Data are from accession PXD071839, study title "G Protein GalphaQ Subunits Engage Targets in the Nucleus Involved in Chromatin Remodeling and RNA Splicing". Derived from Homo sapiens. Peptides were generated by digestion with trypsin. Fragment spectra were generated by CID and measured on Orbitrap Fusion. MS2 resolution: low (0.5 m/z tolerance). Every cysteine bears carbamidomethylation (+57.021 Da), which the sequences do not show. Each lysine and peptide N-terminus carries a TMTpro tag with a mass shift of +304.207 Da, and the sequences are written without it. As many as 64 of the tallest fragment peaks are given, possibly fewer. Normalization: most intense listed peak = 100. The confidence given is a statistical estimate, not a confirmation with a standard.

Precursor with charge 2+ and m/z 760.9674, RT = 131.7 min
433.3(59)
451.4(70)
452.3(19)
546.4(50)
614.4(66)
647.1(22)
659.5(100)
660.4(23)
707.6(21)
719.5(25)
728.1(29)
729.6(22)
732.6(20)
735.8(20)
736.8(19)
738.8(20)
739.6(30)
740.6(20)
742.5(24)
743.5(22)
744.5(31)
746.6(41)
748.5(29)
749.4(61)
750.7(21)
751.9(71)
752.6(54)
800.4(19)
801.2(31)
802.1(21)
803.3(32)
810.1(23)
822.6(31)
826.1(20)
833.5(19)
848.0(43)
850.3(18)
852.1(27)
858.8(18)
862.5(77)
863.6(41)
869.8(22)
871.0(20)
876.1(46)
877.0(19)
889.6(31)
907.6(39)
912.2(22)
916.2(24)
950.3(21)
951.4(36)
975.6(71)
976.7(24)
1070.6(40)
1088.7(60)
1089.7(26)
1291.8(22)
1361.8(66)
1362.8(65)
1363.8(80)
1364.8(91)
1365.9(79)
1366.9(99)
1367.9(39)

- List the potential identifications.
  QLLTFYK
Estimated probability: 0.95

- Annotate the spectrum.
  y1 = 451.4; y2 = 614.4; y4 = 862.5; y5 = 975.6; y6 = 1088.7; b1 = 433.3; b2 = 546.4; b3 = 659.5; b5 = 907.6; b6 = 1070.6; b4-H2O = 742.5; b5-H2O = 889.6; a4 = 732.6; p-H2O 2+ = 751.9; y1 M+1 = 452.3; b3 M+1 = 660.4; y4 M+1 = 863.6; y5 M+1 = 976.7; y6 M+1 = 1089.7

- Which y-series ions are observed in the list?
  y1, y2, y4, y5 and y6.

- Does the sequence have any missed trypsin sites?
  Zero.

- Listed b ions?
  b1, b2, b3, b5 and b6.